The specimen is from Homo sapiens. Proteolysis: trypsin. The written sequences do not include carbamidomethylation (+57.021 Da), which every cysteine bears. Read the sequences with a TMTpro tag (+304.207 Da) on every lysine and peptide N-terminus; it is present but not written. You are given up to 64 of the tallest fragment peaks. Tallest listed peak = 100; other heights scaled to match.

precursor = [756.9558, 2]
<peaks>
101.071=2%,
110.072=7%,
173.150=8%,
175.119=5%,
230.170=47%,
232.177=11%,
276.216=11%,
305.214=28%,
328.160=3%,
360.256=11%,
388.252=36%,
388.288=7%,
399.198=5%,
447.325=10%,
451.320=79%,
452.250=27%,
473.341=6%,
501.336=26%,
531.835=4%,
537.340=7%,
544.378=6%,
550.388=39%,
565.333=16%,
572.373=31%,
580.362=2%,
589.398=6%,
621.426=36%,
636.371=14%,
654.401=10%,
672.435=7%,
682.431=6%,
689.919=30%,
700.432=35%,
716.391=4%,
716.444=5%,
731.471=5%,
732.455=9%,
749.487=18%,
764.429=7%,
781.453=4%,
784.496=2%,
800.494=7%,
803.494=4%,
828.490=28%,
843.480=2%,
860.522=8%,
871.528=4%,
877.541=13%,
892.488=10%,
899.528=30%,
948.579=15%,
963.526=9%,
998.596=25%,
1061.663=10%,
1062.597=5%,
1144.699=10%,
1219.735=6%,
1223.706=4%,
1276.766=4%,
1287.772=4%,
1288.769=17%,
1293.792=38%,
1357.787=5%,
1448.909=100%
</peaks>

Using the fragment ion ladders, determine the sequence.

The 2+ precursor ion, m/z 756.9558, has neutral mass 1511.897 Da.

y ions in order from the C-terminus, measured from water plus a proton (19.018):
y1 451.320: +432.302 = K(+304.21)
y2 550.388: +99.068 = V
y3 621.426: +71.038 = A
y4 749.487: +128.061 = Q
y5 877.541: +128.054 = Q
y6 948.579: +71.038 = A
y7 1061.663: +113.084 = L/I
From the last y ion to the whole peptide (MH+): 451.24 = M(+15.99) with the terminal +304.21

Here is the b series, read from the N-terminus and starting from a proton (1.007):
b1 452.250: +451.243 = M(+15.99) with the terminal +304.21
b2 565.333: +113.083 = L/I
b3 636.371: +71.038 = A
b4 764.429: +128.058 = Q
b5 892.488: +128.059 = Q
b6 963.526: +71.038 = A
b7 1062.597: +99.071 = V
MH+ less water exceeds the last b ion by 432.30, corresponding to K(+304.21)

Match: M(ox)LAQQAVK, calculated mass 1511.899 Da. Note that the steps do not separate L from I.

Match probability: 99%
Peak labels: imm(Q) 101.07, cleaved tag 305.21, AQQ internal 328.16, AQQA internal 399.20, y1 451.32, b1 452.25, b2-64 501.34, a2 537.34, y2 550.39, b2 565.33, b3-64 572.37, y3 621.43, b3 636.37, b4-64 700.43, y4-18 731.47, y4-17 732.46, y4 749.49, b4 764.43, b5-64 828.49, y5-17 860.52, y5 877.54, b5 892.49, b6-64 899.53, y6 948.58, b6 963.53, b7-64 998.60, y7 1061.66, b7 1062.60